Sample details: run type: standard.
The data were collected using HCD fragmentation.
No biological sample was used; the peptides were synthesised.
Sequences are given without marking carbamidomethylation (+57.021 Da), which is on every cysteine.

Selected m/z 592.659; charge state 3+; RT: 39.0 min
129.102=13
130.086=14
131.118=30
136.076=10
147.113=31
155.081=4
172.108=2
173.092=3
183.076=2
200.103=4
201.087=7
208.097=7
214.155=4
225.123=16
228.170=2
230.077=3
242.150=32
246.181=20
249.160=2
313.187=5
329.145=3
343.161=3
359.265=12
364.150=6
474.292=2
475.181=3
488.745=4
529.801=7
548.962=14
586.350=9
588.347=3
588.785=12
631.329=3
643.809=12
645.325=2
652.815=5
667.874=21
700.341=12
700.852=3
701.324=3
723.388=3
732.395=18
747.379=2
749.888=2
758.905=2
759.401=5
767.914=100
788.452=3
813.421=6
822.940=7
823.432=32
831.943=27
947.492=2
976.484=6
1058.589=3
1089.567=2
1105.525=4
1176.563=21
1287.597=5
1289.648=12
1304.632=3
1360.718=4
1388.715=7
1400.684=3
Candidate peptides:
  IQAEYINRSLNDLVK (99%)
Chemical formula: C78H130N22O25 | Monoisotopic mass: 1774.9577 Da | Explained intensity: 67% | Backbone bonds with an ion: 10 of 14 | Measured neutral mass: 1774.955 Da | Stretches of unproven order: Y5-I6, N7-R8, S9-N11
Assignments: 129.10 y1-H2O, 130.09 y1-NH3, 136.08 imm Y, 147.11 y1, 172.11 int QA-CO, 173.09 int AE-CO, 183.08 int AE-H2O, 200.10 int QA, 201.09 int AE, 214.16 a2, 225.12 b2-NH3, 228.17 y2-H2O, 230.08 int ND, 242.15 b2, 246.18 y2, 313.19 b3, 329.15 int QAE, 343.16 int LND, 359.27 y3, 364.15 int AEY, 474.29 y4, 529.80 y9++, 667.87 y11++, 723.39 y12-H2O++, 732.40 y12++, 758.91 y13-H2O++, 759.40 y13-NH3++, 767.91 y13++, 788.45 y7, 822.94 y14-H2O++, 823.43 y14-NH3++, 831.94 y14++, 1058.59 y9, 1400.68 b12-NH3